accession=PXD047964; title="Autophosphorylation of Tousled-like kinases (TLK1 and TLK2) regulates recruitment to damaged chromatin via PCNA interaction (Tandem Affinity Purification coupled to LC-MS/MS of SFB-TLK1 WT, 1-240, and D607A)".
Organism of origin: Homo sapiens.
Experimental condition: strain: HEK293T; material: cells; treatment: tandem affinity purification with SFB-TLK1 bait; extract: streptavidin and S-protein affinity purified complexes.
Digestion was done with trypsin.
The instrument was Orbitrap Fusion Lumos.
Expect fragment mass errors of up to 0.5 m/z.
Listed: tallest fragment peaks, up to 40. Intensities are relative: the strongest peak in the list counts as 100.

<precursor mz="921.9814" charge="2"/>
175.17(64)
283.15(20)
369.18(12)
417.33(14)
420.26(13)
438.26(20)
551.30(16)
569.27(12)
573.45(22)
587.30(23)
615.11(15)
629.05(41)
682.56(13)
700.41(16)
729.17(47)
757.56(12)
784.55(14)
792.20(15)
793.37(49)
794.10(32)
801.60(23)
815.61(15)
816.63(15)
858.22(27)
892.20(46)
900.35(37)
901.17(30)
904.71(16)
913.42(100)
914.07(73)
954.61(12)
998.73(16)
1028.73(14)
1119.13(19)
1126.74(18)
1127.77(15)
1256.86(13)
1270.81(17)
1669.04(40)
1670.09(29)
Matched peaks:
y1 +R: 175.17
y3 +LE: 417.33
y4 +R: 573.45
y6 +LE: 815.61
y10: 1256.86
y10++: 629.05
y12++ +AE: 729.17
y13++ +E: 793.37
y14++ +E: 858.22
b5: 587.30
b6 +I: 700.41
b9 +QAE: 1028.73
b11 +LE: 1270.81
b14 +RLE: 1669.04
y9-NH3: 1126.74
y13-H2O++: 784.55
b3-H2O: 369.18
b5-H2O: 569.27
prec-H2O++: 913.42
y9-NH3 iso1: 1127.77
b14 iso1: 1670.09
Leading candidate: KEEAEIQAELERLER (confidence 99%)
Modifications: none | Formula: C77H131N23O29 | Monoisotopic mass: 1841.9483 Da | Mass error: -0.0 ppm | Matched intensity: 57% | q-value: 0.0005 | Precursor neutral mass: 1841.948 Da